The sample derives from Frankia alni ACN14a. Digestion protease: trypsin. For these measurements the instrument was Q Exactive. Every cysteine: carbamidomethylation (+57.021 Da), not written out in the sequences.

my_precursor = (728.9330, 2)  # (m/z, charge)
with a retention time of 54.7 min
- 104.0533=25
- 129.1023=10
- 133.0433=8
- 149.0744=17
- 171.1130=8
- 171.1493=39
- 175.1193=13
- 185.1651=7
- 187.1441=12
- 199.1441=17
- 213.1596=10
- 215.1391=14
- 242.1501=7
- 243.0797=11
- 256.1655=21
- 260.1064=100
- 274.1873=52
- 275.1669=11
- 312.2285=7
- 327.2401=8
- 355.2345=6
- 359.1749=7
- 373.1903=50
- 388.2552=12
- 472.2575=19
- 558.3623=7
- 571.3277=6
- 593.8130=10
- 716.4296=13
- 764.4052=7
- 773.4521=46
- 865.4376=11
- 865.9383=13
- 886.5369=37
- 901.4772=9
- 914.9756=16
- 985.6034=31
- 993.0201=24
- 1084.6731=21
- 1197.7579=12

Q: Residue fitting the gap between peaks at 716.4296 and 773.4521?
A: gap=57.0225; residue=glycine (G); residue mass=57.0215

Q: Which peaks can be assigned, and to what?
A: 104.0533 [immonium M], 129.1023 [y1-H2O], 171.1130 [internal-IG], 171.1493 [internal-VV-CO], 185.1651 [internal-IV-CO], 199.1441 [internal-VV], 213.1596 [internal-IV], 242.1501 [internal-QI], 243.0797 [b2-NH3], 260.1064 [b2], 312.2285 [internal-IVV], 355.2345 [internal-LIGA], 373.1903 [b3], 388.2552 [y4], 472.2575 [b4], 558.3623 [y6], 571.3277 [b5], 716.4296 [y8], 773.4521 [y9], 886.5369 [y10], 985.6034 [y11], 1084.6731 [y12], 1197.7579 [y13]

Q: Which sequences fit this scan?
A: MQIVVIGGTGLIGAK 0.99

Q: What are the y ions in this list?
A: y4, y6, y8, y9, y10, y11, y12 and y13.

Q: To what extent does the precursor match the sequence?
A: The calculated m/z comes out at 728.9314, for an error of +2.1 ppm.

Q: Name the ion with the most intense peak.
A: For m/z 260.1064, the assignment is b2: the first 2 residues (MQ), charge 1+.

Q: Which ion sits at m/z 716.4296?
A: The identity of the m/z 716.4296 peak is y8: the last 8 residues (GTGLIGAK), charge 1+.